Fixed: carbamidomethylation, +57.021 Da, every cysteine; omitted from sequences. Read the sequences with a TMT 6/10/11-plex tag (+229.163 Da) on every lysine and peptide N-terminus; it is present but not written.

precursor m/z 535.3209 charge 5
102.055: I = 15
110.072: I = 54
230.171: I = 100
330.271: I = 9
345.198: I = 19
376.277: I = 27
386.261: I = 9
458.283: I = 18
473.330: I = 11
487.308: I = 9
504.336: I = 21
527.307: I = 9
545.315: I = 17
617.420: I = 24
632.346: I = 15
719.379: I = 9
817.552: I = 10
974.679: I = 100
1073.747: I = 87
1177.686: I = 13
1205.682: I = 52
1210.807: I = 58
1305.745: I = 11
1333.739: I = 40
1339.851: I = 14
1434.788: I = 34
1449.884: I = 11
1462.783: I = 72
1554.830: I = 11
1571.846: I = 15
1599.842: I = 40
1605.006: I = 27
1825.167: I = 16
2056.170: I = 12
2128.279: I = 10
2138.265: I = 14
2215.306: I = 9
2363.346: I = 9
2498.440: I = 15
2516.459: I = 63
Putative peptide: DLSSSEKQEHVKLQK
Match confidence: very strong
Also possible: n/a
Modified residues: only the fixed ones | Chemical formula: C106[13C]16H206N26[15N]4O35 | Explained intensity: 83% | From protein: Dynactin subunit 1 (DCTN1, Q14203) | Location: 379-393 | Species: Homo sapiens | Stretches of unproven order: none
Assignments:
376.277: y1
504.336: y2
617.420: y3
974.679: y4
1073.747: y5
1210.807: y6
1339.851: y7
1825.167: y9
2128.279: y12
2215.306: y13
345.198: b1
458.283: b2
545.315: b3
632.346: b4
719.379: b5
1205.682: b7
1333.739: b8
1462.783: b9
1599.842: b10
2056.170: b12
487.308: y2-NH3
527.307: b3-H2O
1177.686: a7
1305.745: a8
1434.788: a9
1571.846: a10
102.055: imm(E)
110.072: imm(H)
230.171: cleaved tag

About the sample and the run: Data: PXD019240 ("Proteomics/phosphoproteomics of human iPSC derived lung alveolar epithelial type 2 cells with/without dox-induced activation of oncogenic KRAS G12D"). The sample under study is from Homo sapiens. Digestion protease: trypsin. Acquired on Q Exactive HF-X. Note that fragments of known charge are reported as if singly charged.